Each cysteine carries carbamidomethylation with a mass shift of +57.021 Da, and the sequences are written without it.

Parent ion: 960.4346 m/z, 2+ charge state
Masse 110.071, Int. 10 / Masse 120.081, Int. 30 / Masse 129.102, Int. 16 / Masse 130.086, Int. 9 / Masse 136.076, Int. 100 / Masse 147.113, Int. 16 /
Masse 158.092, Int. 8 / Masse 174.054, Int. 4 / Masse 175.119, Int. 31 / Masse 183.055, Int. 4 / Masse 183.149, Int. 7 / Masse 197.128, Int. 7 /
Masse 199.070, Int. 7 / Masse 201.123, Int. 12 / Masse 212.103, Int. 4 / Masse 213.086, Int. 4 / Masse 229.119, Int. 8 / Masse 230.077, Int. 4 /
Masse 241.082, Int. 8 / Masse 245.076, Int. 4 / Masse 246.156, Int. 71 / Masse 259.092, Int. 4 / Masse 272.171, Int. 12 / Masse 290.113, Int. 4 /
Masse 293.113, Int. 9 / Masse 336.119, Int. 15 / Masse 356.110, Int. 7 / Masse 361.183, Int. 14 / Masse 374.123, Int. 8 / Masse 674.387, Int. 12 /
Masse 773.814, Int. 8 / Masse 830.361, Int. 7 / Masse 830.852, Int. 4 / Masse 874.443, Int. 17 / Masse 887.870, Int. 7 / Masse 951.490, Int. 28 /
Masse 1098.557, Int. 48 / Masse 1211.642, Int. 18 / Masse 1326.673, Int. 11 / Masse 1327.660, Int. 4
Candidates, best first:
  DGYEEDLFSW(+3.99)SLLDAR (90%)
Mods: oxidation to kynurenine on W10 | Elemental formula: C85H122N20O31 | Monoisotopic mass: 1918.8585 Da | Precursor mass error: -2.0 ppm | Explained intensity: 71% | Backbone bonds with an ion: 9 of 15 | Precursor neutral mass: 1918.855 Da | Stretches of unproven order: D1-Y3, S9-W10, S11-L13
Marked peaks: {"120.081": "F immonium", "136.076": "Y immonium", "158.092": "y1-NH3", "175.119": "y1", "201.123": "internal SL", "229.119": "internal DL", "241.082": "internal EE-H2O", "245.076": "internal ED", "246.156": "y2", "259.092": "internal EE", "293.113": "internal YE", "336.119": "b3", "361.183": "y3", "674.387": "y6", "951.490": "y8", "1098.557": "y9", "1211.642": "y10", "1326.673": "y11"}

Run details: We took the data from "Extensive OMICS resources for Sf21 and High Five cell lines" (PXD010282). The study covers Spodoptera frugiperda and Trichoplusia ni. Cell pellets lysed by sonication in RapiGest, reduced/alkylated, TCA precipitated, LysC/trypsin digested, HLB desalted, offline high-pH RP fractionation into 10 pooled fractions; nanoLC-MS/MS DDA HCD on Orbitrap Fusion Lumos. Sample conditions: strain: Sf21; material: cells; extract: tryptic peptides, high pH reversed-phase prefractionated; method: MaxQuant Andromeda peak list, HCD FTMS. The digest was prepared with trypsin. Fragment peaks have been charge-reduced to 1+ wherever their charge could be determined.